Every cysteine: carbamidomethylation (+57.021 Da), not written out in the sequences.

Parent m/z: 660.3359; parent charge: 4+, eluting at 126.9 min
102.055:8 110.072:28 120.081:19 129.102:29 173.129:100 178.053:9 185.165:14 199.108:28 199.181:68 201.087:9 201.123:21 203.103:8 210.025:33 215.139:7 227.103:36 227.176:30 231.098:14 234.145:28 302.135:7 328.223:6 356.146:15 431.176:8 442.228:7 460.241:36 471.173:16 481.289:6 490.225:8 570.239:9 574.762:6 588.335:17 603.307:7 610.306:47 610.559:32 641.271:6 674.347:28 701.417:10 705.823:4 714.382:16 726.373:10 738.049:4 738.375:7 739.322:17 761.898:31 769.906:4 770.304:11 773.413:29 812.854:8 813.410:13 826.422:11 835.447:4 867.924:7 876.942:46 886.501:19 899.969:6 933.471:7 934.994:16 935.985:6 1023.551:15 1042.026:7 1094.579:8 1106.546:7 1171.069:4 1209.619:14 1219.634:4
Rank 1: SLPEEDVAEIQHAEEFLIKPESK (prob. 99%)
Modifications: none | Molecular formula: C117H184N28O41 | Cleavages seen: 12 of 22 | Measured neutral mass: 2637.314 Da
Ion assignments:
m/z 173.129: a2
m/z 610.306: y21 4+
m/z 460.241: y4
m/z 610.559: y21 4+ iso1
m/z 129.102: y1-H2O
m/z 234.145: y2
m/z 110.072: imm(H)
m/z 201.123: b2
m/z 120.081: imm(F)
m/z 588.335: y5
m/z 934.994: y16 2+
m/z 714.382: y12 2+
m/z 471.173: int. PEED
m/z 356.146: int. PEE
m/z 813.410: y21 3+
m/z 826.422: y14-NH3 2+
m/z 701.417: y6
m/z 570.239: int. PEEDV
m/z 102.055: imm(E)
m/z 1042.026: y18 2+
m/z 1106.546: y19 2+
m/z 442.228: y4-H2O
m/z 481.289: y8 2+
m/z 769.906: y13-NH3 2+
m/z 1219.634: y10
m/z 1171.069: y20 2+
m/z 738.049: y19 3+

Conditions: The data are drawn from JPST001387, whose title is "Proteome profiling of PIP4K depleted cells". The sample was obtained from Homo sapiens. Sample details: strain: U2OS; material: cells. Protease for the digest: trypsin. Mass spectrometer used: Q Exactive.